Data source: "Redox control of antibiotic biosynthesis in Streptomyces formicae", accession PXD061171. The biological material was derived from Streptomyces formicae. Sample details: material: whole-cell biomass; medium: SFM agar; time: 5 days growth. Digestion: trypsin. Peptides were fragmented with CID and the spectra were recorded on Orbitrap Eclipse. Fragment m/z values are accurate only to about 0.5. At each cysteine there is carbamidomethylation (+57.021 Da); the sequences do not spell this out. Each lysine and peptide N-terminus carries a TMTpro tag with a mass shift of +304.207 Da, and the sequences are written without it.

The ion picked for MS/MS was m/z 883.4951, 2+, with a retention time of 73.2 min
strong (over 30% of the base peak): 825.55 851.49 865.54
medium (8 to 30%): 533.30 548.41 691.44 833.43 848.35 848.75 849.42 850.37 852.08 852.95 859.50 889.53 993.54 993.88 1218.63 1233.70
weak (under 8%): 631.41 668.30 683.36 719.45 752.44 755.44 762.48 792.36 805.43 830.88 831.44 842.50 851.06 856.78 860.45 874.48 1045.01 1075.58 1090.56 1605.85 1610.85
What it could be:
  LDGTWPPM[Oxidation]PK (0.99)
Formula: C69[13C]14H130N14[15N]4O21S | Intensity explained: 29% | Backbone bonds with an ion: 5 of 9 | Protein: Uncharacterized protein (KY5_6403c, A0A291QI82) | Observed mass: 1764.976 Da | Residues whose order the peaks leave open: L1-D2, G3-T4, P7-M8, P9-K10
Fragment ions: 859.50 = b(5)-H2O | 849.42 = a(5) | 548.41 = y(2) | 889.53 = y(5) | 533.30 = b(2) | 1218.63 = b(8) | 691.44 = b(4) | 1233.70 = y(8) | 860.45 = b(5)-H2O 13C | 874.48 = precursor-H2O²⁺ | 1075.58 = y(6) | 792.36 = y(4)